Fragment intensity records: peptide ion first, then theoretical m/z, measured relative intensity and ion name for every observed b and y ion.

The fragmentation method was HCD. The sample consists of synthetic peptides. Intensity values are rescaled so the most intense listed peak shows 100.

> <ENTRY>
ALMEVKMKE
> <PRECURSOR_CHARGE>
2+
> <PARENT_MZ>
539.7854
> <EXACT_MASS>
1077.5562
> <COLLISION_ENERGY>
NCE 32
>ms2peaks
	[148.060, 18] "y1"
	[185.128, 54] "b2"
	[276.155, 16] "y2"
	[316.169, 8] "b3"
	[407.196, 20] "y3"
	[445.212, 9] "b4"
	[447.725, 49] "y7++"
	[504.267, 17] "y8++"
	[535.291, 34] "y4"
	[634.359, 46] "y5"
	[763.402, 51] "y6"
	[803.415, 7] "b7"
	[894.442, 100] "y7"
$$$$

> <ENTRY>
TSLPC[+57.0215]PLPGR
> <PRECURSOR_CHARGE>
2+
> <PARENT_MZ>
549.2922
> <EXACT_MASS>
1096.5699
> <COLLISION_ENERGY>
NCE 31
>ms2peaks
	[175.119, 2] "y1"
	[189.087, 11] "b2"
	[270.169, 1] "y5++"
	[302.171, 1] "b3"
	[329.193, 10] "y3"
	[350.184, 8] "y6++"
	[398.710, 63] "y7++"
	[442.277, 1] "y4"
	[455.252, 12] "y8++"
	[539.330, 78] "y5"
	[699.361, 13] "y6"
	[796.413, 100] "y7"
	[909.497, 4] "y8"
$$$$

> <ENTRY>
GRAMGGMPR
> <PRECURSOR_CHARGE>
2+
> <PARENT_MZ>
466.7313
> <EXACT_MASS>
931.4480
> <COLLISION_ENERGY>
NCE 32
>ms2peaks
	[175.119, 68] "y1"
	[214.130, 27] "b2"
	[272.172, 28] "y2"
	[285.167, 7] "b3"
	[403.212, 7] "y3"
	[438.221, 7] "y8++"
	[460.234, 14] "y4"
	[473.229, 4] "b5"
	[517.255, 97] "y5"
	[530.250, 29] "b6"
	[648.296, 54] "y6"
	[661.291, 93] "b7"
	[719.333, 100] "y7"
	[758.344, 14] "b8"
$$$$

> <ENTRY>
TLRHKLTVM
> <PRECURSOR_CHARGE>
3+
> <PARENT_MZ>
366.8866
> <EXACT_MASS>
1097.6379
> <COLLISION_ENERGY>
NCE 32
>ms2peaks
	[150.058, 100] "y1"
	[215.139, 10] "b2"
	[254.653, 4] "b4++"
	[318.701, 24] "b5++"
	[371.240, 30] "b3"
	[375.243, 27] "b6++"
	[425.767, 19] "b7++"
	[475.301, 8] "b8++"
	[508.299, 28] "b4"
	[636.394, 22] "b5"
	[749.478, 11] "b6"
$$$$

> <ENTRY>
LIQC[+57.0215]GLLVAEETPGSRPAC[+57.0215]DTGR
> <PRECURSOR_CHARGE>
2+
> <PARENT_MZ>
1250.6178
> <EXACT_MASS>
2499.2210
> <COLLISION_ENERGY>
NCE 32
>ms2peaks
	[175.119, 17] "y1"
	[333.188, 100] "y3"
	[572.286, 8] "b5"
	[637.799, 8] "y12++"
	[685.370, 8] "b6"
	[776.336, 25] "y7"
	[798.454, 8] "b7"
$$$$

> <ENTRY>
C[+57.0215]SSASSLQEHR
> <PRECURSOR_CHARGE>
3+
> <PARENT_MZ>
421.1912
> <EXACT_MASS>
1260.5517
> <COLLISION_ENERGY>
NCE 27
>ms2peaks
	[156.593, 4] "y2++"
	[175.119, 25] "y1"
	[248.070, 23] "b2"
	[285.143, 6] "y4++"
	[312.178, 38] "y2"
	[335.102, 12] "b3"
	[341.685, 16] "y5++"
	[385.201, 25] "y6++"
	[406.139, 4] "b4"
	[428.717, 68] "y7++"
	[441.220, 62] "y3"
	[464.236, 37] "y8++"
	[507.752, 63] "y9++"
	[551.268, 47] "y10++"
	[569.279, 100] "y4"
	[580.203, 6] "b6"
	[682.363, 23] "y5"
	[769.395, 16] "y6"
	[856.427, 30] "y7"
$$$$

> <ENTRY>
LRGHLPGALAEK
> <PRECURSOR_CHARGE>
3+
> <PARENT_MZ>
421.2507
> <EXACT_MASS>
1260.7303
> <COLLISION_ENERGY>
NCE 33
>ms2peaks
	[147.113, 11] "y1"
	[232.640, 14] "b4++"
	[270.192, 3] "b2"
	[276.155, 5] "y2"
	[289.182, 4] "b5++"
	[327.214, 2] "b3"
	[343.198, 39] "y7++"
	[347.193, 12] "y3"
	[366.219, 7] "b7++"
	[401.738, 14] "b8++"
	[458.280, 4] "b9++"
	[460.277, 6] "y4"
	[464.273, 100] "b4"
	[531.314, 7] "y5"
	[577.357, 28] "b5"
	[588.335, 29] "y6"
	[685.388, 29] "y7"
	[802.468, 4] "b8"
$$$$